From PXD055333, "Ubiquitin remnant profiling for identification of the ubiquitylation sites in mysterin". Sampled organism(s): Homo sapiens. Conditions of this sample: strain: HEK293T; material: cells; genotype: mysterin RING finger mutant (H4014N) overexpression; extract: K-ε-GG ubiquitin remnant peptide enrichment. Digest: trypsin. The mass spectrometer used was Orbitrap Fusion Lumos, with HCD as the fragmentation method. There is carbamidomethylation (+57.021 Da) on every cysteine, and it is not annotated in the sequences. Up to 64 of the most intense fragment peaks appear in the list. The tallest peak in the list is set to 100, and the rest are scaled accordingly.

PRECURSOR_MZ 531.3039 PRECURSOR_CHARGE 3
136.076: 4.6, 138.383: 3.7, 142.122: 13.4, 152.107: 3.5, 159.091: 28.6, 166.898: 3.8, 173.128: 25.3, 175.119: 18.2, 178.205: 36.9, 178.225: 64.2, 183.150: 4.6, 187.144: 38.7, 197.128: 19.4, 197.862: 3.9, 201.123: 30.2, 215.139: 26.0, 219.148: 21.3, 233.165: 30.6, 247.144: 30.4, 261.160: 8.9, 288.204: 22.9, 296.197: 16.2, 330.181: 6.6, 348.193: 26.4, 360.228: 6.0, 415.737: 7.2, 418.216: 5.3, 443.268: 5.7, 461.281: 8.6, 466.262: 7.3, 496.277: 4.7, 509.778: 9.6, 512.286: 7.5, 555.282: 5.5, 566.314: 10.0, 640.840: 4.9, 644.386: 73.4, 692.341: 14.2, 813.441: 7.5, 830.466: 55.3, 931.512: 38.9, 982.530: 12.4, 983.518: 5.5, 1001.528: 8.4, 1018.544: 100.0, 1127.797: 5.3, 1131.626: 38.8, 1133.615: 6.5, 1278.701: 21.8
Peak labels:
175.119  y1 +R
288.204  y2 +L
644.386  y4 +NK[GG]
830.466  y5 +W
415.737  y5++
931.512  y6 +T
466.262  y6++
1018.544  y7 +S
509.778  y7++
1131.626  y8 +L
566.314  y8++
1278.701  y9 +F
215.139  b2 +IT
461.281  b4 +VF
813.441  y5-NH3
1001.528  y7-NH3
197.128  b2-H2O
296.197  b3-H2O
443.268  b4-H2O
187.144  a2
173.128  int(TV-CO)
201.123  int(TV)
219.148  int(VF-CO)
233.165  int(FL-CO)
247.144  int(VF)
261.160  int(FL)
330.181  int(TVF-H2O)
348.193  int(TVF)
360.228  int(VFL)
159.091  immonium W
Candidates, best first:
  ITVFLSTWNK[GG]LR (0.99)
Modified residues: a diglycine remnant of ubiquitin on K10
Chemical formula: C74H118N20O19
Calculated mass: 1590.8882 Da
Mass error: +1.0 ppm
Explained intensity: 78%
Bond coverage: 9 of 11
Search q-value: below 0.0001
Protein: E3 ubiquitin-protein ligase RNF213 (RNF213, Q63HN8)
Location: 4829-4840
Protein's organism: Homo sapiens
Precursor neutral mass: 1590.890 Da